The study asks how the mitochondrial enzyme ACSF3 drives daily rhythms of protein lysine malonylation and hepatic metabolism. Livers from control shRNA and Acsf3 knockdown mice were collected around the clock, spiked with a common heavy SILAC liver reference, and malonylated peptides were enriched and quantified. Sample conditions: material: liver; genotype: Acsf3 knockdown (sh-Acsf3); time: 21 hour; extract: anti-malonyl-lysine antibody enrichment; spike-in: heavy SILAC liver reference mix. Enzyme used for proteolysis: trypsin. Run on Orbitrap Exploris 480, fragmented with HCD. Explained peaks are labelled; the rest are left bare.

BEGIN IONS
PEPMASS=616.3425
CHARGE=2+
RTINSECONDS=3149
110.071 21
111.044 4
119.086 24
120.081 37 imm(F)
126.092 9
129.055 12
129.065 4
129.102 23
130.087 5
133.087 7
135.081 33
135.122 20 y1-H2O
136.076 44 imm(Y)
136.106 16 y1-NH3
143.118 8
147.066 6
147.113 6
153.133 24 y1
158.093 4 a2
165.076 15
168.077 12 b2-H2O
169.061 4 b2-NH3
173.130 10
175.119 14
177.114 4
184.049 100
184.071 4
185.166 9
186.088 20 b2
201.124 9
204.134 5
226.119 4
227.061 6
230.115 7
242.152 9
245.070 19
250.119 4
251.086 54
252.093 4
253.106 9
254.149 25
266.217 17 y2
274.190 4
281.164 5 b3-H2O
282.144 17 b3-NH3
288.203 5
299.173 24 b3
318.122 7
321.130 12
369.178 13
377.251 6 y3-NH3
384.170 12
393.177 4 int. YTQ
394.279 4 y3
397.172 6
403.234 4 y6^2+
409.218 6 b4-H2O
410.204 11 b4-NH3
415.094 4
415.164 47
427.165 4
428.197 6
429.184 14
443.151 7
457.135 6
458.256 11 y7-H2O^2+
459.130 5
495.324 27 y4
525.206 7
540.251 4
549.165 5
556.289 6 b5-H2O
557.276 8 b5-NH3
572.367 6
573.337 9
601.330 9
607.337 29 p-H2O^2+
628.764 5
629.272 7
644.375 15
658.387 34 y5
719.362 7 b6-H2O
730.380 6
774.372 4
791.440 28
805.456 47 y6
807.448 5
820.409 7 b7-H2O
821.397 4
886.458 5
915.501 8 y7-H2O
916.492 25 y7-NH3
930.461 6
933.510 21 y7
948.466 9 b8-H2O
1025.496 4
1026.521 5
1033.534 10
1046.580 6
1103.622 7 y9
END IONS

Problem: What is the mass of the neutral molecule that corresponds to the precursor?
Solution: A neutral mass of 1230.670 Da follows from (m/z − 1.00728) × 2.

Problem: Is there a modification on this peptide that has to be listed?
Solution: Yes. Mods: a heavy SILAC label on K10.

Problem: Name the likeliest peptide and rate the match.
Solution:
1) QGIQFYTQLK[Label:13C(6)] (confidence 0.99)

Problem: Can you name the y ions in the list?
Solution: y1, y2, y3, y4, y5, y6, y7 and y9.

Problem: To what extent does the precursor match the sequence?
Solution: Compared with the calculated m/z (616.3425), the error amounts to 0.0 ppm.

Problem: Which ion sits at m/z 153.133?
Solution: m/z 153.133 is labelled y1, which refers to the last residue (K), charge 1+.

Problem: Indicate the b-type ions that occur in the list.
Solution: b2 and b3.